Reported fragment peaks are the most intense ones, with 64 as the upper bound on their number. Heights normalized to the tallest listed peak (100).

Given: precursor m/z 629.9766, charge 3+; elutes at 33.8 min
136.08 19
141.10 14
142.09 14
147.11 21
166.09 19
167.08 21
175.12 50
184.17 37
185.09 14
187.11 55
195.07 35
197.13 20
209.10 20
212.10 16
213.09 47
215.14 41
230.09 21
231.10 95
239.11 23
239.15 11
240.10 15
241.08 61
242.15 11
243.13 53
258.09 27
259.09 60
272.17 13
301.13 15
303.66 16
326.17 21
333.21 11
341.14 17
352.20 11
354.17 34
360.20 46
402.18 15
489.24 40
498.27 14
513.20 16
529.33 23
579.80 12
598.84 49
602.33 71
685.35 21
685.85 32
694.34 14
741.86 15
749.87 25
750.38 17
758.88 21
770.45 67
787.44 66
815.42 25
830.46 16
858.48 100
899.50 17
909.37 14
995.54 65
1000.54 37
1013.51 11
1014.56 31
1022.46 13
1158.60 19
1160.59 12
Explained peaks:
175.12 y1 +R
360.20 y3 +NA
489.24 y4 +E
602.33 y5 +L
787.44 y6 +K[+57.0215]
858.48 y7 +A
995.54 y8 +H
498.27 y8++
1158.60 y9 +Y
579.80 y9++
758.88 y12++ +EQT
815.42 y13++ +L
259.09 b2 +EE
685.35 y11-H2O++
685.85 y11-NH3++
749.87 y12-H2O++
241.08 b2-H2O
354.17 b3-H2O
231.10 a2
209.10 int(HA)
215.14 int(EL-CO)
243.13 int(EL)
301.13 int(YH)
402.18 int(TYH)
136.08 Imm-Y
Potential peptides:
1. EELEQTYHAK[+57.0215]LENAR	fairly high, 90%
Mods: carbamidomethylation on K10 | Formula: C80H126N24O29 | Monoisotopic mass: 1886.9123 Da | Mass error: -2.3 ppm | Explained intensity: 54% | Organism: Homo sapiens | Order not shown by the fragments: E4-T6, N13-A14

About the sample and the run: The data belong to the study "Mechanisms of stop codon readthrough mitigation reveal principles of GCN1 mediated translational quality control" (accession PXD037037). The study's record names Caenorhabditis elegans and Homo sapiens. The proteins underwent trypsin digestion. Instrument: Q Exactive HF, HCD.